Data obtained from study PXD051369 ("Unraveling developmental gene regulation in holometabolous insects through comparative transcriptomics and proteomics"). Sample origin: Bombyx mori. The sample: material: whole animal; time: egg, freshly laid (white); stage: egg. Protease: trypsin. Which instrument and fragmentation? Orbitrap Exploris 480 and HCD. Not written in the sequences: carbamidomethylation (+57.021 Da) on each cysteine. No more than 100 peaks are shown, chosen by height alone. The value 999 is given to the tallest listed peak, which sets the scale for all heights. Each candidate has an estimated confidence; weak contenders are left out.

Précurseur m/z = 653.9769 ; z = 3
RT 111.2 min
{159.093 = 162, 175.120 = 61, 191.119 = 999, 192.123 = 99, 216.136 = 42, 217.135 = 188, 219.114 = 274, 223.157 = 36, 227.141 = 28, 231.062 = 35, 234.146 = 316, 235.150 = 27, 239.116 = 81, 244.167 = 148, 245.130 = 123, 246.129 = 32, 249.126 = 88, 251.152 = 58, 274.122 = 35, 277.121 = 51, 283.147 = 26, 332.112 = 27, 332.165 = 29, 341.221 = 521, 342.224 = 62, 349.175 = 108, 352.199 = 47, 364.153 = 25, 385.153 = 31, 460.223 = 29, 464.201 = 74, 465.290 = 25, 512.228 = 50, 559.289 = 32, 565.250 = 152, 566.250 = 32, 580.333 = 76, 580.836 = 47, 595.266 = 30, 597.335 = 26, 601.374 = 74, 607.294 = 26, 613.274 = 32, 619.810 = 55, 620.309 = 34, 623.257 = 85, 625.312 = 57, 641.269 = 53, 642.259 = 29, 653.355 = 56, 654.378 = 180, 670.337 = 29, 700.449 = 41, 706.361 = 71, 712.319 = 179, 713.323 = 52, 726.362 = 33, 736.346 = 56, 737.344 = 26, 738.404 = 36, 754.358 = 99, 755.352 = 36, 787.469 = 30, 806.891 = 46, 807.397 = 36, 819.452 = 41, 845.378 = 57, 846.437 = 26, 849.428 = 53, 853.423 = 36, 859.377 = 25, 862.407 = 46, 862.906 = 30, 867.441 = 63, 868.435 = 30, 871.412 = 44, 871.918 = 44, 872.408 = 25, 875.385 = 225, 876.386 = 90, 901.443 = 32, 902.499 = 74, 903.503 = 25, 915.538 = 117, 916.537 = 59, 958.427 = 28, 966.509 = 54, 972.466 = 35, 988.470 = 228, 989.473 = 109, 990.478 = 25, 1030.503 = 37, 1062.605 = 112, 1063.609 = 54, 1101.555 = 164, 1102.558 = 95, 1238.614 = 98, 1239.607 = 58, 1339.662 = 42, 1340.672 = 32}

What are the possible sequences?
1) AFESWTHLLYFTDDSK | 99%

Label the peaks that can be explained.
191.12 a2; 234.15 y2; 219.11 b2; 988.47 y8; 875.39 y7; 712.32 y6; 1101.56 y9; 159.09 imm. W; 565.25 y5; 989.47 y8 iso1; 349.18 y3; 192.12 a2 iso1; 1238.61 y10; 1102.56 y9 iso1; 876.39 y7 iso1; 249.13 internal-FT; 239.12 internal-TH; 464.20 y4; 1239.61 y10 iso1; 251.15 internal-HL; 619.81 y10 2+; 713.32 y6 iso1; 277.12 internal-FE; 512.23 internal-SWTH; 352.20 internal-THL; 806.89 y13 2+; 862.41 y14-H2O 2+; 871.41 y14 2+; 871.92 y14 2+ iso1; 216.14 y2-H2O; 1339.66 y11; 223.16 internal-HL-CO; 807.40 y13 2+ iso1; 972.47 b8; 231.06 internal-DD; 274.12 y5-H2O 2+; 620.31 y10 2+ iso1; 566.25 y5 iso1; 1340.67 y11 iso1; 862.91 y14-H2O 2+ iso1; 670.34 y11 2+; 332.11 internal-TDD; 235.15 y2 iso1; 859.38 b7; 990.48 y8 iso2; 364.15 internal-FES
Likely interfering peptide: FPFSQVFLPPK/2 at m/z 653.87, with 244.17 y2; 245.13 b2; 341.22 y3; 601.37 y5; 607.29 b5; 700.45 y6; 706.36 b6; 915.54 y8; 966.51 b8; 1062.61 y9